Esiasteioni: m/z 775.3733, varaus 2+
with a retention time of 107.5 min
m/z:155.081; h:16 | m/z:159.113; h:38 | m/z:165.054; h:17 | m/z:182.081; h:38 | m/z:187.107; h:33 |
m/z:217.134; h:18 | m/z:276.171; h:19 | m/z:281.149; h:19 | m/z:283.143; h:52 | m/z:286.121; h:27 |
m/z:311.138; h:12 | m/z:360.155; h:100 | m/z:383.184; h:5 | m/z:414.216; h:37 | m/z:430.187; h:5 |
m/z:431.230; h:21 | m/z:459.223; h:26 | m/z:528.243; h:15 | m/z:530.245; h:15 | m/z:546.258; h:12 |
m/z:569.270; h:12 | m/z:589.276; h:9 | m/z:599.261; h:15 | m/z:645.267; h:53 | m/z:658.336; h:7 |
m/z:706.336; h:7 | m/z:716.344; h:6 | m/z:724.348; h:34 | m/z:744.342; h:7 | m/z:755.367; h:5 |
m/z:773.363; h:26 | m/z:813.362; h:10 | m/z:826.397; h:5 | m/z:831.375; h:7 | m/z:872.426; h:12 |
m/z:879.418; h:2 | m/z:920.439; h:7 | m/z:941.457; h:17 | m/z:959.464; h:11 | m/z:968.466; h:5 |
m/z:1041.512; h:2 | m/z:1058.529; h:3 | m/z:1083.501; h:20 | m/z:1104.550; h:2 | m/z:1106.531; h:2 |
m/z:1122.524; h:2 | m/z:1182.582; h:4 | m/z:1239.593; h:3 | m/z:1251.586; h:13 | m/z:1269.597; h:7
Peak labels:
ion	m/z
y1	182.081
y2	281.149
y7	826.397
y11	1239.593
b2	311.138
b6	724.348
b8	968.466
b9	1083.501
b11	1269.597
b6-H2O	706.336
b11-H2O	1251.586
a2	283.143
PGM internal	286.121
PFD internal	360.155
KPGM internal	414.216
PFDV internal	459.223
PGMPF internal	530.245
PFDVS internal	546.258
PGMPFD internal	645.267
Rank 1: YFKPGMPFDVSVY
Confidence in the match: 99%
Other contenders: none close
Formula: C76H104N14O19S
Monoisotopic mass: 1548.7323 Da
Precursor mass error: -0.2 ppm
Observed mass: 1548.732 Da
Order taken from the database: Y1-F2, K3-M6, P7-F8, V10-S11

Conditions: Species of origin: Salmo salar. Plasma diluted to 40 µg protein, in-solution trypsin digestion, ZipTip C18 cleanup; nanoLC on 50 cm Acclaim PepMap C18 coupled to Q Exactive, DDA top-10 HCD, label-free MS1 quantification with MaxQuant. Protein digestion was performed with trypsin. MS used: Q Exactive.